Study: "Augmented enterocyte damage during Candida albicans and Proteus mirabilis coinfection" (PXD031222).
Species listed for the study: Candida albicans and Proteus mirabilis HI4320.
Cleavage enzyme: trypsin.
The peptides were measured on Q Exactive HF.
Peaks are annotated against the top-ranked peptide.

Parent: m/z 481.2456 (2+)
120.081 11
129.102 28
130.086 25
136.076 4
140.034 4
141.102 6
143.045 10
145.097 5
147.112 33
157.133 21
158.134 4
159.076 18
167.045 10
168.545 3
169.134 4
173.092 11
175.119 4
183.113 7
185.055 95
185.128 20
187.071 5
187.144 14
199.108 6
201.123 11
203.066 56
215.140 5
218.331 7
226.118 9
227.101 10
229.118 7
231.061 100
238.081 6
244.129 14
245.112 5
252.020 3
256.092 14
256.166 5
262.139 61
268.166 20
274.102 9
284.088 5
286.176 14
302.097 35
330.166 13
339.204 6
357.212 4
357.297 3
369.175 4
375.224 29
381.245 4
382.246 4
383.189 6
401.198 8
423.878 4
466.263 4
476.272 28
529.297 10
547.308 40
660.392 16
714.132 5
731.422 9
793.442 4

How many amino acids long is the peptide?
It has 9 residues.

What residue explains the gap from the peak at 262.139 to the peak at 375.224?
The gap amounts to 113.085; the matching residue is leucine or isoleucine (L/I) at residue mass 113.084.

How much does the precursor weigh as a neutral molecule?
With 1.00728 as the proton mass, (m/z − 1.00728) × 2 = 960.477 Da.

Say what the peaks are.
129.102 y1-H2O; 130.086 y1-NH3; 145.097 int(AT-CO); 147.112 y1; 157.133 int(AL-CO); 159.076 int(DA-CO); 173.092 int(AT); 185.128 int(AL); 187.071 int(DA); 187.144 int(TL-CO); 201.123 int(LD-CO); 203.066 a2; 215.140 int(TL); 229.118 int(LD); 231.061 b2; 244.129 y2-H2O; 245.112 y2-NH3; 256.166 int(ALA); 262.139 y2; 268.166 int(LAT-H2O); 274.102 a3; 284.088 b3-H2O; 286.176 int(LAT); 302.097 b3; 330.166 int(TLD); 357.212 y3-H2O; 375.224 y3; 476.272 y4; 529.297 y5-H2O; 547.308 y5; 660.392 y6; 731.422 y7

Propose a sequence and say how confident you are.
DDALATLDK (confidence 99%)

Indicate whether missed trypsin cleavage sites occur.
No, none.

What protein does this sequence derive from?
Flagellin 1 (fliC1, P42272, Proteus mirabilis), residues 276 to 284 (shared; other genes: 2).

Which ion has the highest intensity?
The signal at m/z 231.061 corresponds to b2, namely the first 2 residues (DD), charge 1+.

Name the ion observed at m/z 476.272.
Assignment for m/z 476.272: y4, i.e. the last 4 residues (TLDK), charge 1+.